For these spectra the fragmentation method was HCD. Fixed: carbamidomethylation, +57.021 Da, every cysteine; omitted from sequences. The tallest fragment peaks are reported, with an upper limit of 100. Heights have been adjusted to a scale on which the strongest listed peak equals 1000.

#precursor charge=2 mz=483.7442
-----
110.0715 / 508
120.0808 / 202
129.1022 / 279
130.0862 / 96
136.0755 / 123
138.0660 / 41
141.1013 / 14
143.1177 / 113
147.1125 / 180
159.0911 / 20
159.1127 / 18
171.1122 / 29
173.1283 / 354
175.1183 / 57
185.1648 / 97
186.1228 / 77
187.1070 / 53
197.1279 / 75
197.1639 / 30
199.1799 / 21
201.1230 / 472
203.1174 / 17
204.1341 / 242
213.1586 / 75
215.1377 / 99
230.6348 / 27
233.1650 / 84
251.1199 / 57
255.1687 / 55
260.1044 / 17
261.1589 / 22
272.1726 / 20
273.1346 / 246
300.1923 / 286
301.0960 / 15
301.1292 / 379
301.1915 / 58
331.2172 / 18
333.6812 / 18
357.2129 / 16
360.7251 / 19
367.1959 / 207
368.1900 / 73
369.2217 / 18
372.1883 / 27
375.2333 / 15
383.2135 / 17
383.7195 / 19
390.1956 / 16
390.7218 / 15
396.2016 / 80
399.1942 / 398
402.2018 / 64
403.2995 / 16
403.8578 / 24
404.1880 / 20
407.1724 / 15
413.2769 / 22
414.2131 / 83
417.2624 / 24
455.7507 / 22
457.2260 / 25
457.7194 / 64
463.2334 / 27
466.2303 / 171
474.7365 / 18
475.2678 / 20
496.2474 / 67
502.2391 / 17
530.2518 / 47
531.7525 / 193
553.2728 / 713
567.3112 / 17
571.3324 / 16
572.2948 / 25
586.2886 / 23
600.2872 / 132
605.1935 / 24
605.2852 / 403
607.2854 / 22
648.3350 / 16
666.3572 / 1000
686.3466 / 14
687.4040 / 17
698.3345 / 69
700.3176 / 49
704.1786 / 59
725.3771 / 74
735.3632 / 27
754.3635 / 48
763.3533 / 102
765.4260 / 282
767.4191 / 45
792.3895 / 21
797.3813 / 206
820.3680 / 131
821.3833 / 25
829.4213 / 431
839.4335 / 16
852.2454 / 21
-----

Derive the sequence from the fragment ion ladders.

The 2+ precursor ion, m/z 483.7442, has neutral mass 965.474 Da.

The y series goes from the C-terminus, and its starting value is water plus a proton (19.018):
y1 147.1125: +128.0947 = K
y2 204.1341: +57.0216 = G
y3 367.1959: +163.0618 = Y
y4 553.2728: +186.0769 = W
y5 666.3572: +113.0844 = L/I
y6 829.4213: +163.0641 = Y
Whole peptide (MH+) minus the last y ion: 137.06 = H

b ladder, read from the N-terminal end, beginning with a proton (1.007):
b2 301.1292: +300.1219 = tentatively H + Y, or N + W, order unknown
b3 414.2131: +113.0839 = L/I
b4 600.2872: +186.0741 = W
b5 763.3533: +163.0661 = Y
b6 820.3680: +57.0147 = G
From the last b ion up to MH+ less water: 128.10 = K

The spectrum matches HYLWYGK, whose calculated mass is 965.476 Da. Note that the steps do not separate L from I.

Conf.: 99%
Explained peaks: y5 = 666.3572, y4 = 553.2728, Imm-H = 110.0715, y6 = 829.4213, b2 = 301.1292, y1-H2O = 129.1022, a2 = 273.1346, y2 = 204.1341, y3 = 367.1959, y1 = 147.1125, b4 = 600.2872, b6 = 820.3680, Imm-Y = 136.0755, b5 = 763.3533, y1-NH3 = 130.0862, b3 = 414.2131, b3-H2O = 396.2016, y2-H2O = 186.1228, y2-NH3 = 187.1070, int(YLW) = 463.2334, a5 = 735.3632, a4 = 572.2948, Imm-W = 159.0911, precursor-H2O^2 = 474.7365, y5^2 = 333.6812, int(WYG) = 407.1724